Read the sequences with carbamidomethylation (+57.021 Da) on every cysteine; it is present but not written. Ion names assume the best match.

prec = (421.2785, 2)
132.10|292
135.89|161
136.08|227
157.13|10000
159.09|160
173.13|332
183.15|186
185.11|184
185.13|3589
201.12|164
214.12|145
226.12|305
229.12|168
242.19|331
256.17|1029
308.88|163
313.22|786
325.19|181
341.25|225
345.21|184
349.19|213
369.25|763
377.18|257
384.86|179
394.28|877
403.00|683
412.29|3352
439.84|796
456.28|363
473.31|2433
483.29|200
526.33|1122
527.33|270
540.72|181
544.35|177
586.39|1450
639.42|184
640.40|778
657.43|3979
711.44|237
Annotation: 132.10 y1 | 157.13 a2 | 185.13 b2 | 214.12 internal VN | 229.12 y2-NH3 | 242.19 internal IK | 256.17 b3 | 313.22 internal AIK | 341.25 a4 | 345.21 y3 | 369.25 b4 | 412.29 internal AIKV | 456.28 y4-NH3 | 473.31 y4 | 586.39 y5 | 640.40 y6-NH3 | 657.43 y6
Sequence: ALAIKVNL (99%)
Mods: none
Molecular formula: C39H72N10O10
Monoisotopic mass: 840.5433 Da
Backbone bonds with an ion: 5 of 7
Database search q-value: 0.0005
Order not shown by the fragments: A1-L2, V6-N7

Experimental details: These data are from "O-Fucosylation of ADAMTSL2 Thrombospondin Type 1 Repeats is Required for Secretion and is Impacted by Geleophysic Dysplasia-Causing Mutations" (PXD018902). The sample is from Mus musculus. The sample: strain: HEK293T (expression host); material: purified recombinant ADAMTSL2-Myc-6xHis protein. The protease used was chymotrypsin. Tandem mass spectra were obtained on Q Exactive by means of HCD fragmentation.